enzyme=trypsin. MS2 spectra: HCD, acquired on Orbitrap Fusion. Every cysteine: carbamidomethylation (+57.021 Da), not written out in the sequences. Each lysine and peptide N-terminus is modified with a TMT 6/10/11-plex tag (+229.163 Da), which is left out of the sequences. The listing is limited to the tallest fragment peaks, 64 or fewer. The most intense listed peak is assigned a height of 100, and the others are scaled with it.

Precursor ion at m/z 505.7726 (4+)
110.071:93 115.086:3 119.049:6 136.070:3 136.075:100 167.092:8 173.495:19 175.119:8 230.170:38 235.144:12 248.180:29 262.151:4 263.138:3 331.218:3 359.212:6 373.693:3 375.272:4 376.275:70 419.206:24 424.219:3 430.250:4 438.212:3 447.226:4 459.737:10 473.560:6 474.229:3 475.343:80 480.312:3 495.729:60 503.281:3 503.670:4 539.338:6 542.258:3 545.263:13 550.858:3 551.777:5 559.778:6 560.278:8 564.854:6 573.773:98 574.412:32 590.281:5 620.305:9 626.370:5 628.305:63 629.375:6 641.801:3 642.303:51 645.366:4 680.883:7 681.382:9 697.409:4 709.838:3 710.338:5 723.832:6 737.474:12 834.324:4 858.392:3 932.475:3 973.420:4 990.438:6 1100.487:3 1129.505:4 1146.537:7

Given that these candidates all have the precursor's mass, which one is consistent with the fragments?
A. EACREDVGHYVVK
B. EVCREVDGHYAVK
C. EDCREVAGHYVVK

Candidate A.

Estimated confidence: confident, 99%
Ions assigned:
ion	m/z
y1	376.275
y2	475.343
y3	574.412
y4	737.474
b1	359.212
b2	430.250
b3	590.281
b4++	373.693
b5++	438.212
b6++	495.729
b7++	545.263
b8	1146.537
b8++	573.773
b9++	642.303
b10++	723.832
b5-NH3	858.392
b6-NH3	973.420
b8-NH3	1129.505
a1	331.218
YV-CO internal	235.144
YV internal	263.138
Imm-H	110.071
Imm-Y	136.075
tag ion	230.170